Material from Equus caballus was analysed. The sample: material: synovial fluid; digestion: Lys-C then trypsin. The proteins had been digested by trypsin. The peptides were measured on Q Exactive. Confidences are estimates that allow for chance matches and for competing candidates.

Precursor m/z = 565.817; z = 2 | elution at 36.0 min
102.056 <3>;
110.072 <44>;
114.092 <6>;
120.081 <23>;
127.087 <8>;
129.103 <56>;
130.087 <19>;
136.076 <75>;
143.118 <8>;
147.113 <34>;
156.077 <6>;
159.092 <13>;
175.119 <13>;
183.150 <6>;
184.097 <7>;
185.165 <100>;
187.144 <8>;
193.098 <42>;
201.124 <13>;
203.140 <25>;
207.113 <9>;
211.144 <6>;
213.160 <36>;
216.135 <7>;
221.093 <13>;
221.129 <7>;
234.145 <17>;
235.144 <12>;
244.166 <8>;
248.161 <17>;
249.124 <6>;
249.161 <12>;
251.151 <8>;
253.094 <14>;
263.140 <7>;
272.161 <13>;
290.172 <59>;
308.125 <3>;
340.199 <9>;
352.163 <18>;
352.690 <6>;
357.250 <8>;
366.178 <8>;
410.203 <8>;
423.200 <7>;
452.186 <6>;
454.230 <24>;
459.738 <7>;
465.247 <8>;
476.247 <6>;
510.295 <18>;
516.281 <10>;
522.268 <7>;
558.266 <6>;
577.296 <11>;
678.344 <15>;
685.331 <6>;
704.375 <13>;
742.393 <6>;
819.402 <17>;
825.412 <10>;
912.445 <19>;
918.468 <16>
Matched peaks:
  110.07 immonium H
  129.10 y1-18
  130.09 y1-17
  136.08 immonium Y
  147.11 y1
  185.17 a2
  193.10 GY-28 internal
  213.16 b2
  216.14 y2-18
  221.09 GY internal
  234.15 y2
  251.15 HL internal
  253.09 DH internal
  308.13 GYS internal
  352.16 VDH internal
  352.69 y6^2
  366.18 DHL internal
  410.20 y7^2
  423.20 DHLG internal
  454.23 y4
  459.74 y8^2
  465.25 LVDH internal
  516.28 y9^2
  704.38 y6
  819.40 y7
  918.47 y8
Putative IDs:
- VLVDHLGYSK	secure
PTMs: none
Formula: C52H83N13O15
Share of listed intensity explained: 59%
Backbone bonds with an ion: 7 of 9
Protein match: Apolipoprotein B (APOB, A0A3Q2HRX3)
Position in protein: 728-737
Taxon: Equus caballus
Precursor neutral mass: 1129.619 Da
Residues the ladder does not order: H5-L6, G7-Y8